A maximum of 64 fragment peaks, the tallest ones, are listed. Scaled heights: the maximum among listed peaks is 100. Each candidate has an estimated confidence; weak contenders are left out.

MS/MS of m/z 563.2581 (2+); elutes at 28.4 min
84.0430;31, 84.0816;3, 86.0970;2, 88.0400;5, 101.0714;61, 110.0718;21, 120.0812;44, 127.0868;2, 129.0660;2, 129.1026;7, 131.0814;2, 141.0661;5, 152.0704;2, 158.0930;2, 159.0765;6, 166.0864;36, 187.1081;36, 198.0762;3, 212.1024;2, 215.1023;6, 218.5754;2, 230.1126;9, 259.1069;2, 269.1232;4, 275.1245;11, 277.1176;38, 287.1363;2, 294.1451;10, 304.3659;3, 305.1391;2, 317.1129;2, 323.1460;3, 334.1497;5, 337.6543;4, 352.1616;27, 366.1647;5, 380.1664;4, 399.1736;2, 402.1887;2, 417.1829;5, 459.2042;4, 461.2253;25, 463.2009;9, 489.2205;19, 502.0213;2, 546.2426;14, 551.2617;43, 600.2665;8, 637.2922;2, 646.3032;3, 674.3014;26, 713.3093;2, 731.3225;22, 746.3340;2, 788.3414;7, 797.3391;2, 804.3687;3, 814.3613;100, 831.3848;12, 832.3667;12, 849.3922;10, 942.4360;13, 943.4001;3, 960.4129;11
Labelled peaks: 166.09 y1, 294.15 y2, 637.29 y6, 215.10 b2, 352.16 b3, 489.22 b4, 546.24 b5, 674.30 b6, 337.65 b6^2, 731.32 b7, 366.16 b7^2, 832.37 b8, 277.12 y2-17, 334.15 b3-18, 713.31 b7-18, 814.36 b8-18, 943.40 b9-17, 88.04 a1, 187.11 a2, 461.23 a4, 646.30 a6, 131.08 internal-GT-28, 141.07 internal-GT-18, 159.08 internal-GT, 212.10 internal-TQ-18, 230.11 internal-TQ, 269.12 internal-QGT-18, 275.12 internal-HH, 287.14 internal-QGT, 323.15 internal-HGQ, 380.17 internal-HGQG, 84.04 imm(Q-17), 101.07 imm(Q), 110.07 imm(H), 120.08 imm(F)
Matches:
  DVHHGQGTQF (high)
Mods: none
Elemental formula: C48H68N16O16
Precursor mass error: +1.5 ppm
Intensity explained: 78%
Bond coverage: 8 of 9
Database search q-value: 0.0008
Protein match: Protein deacetylase HDAC6 (HDAC6, Q9UBN7)
Taxon: Homo sapiens
Measured neutral mass: 1124.502 Da

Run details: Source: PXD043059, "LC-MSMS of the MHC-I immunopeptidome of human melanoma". Organism of origin: Homo sapiens. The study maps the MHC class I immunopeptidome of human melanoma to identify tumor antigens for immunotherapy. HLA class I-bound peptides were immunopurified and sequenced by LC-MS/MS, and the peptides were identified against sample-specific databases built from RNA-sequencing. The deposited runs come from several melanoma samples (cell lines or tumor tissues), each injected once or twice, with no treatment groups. Experimental condition: extract: MHC class I immunoprecipitated peptides. No protease was added before measurement. Measured on orbitrap.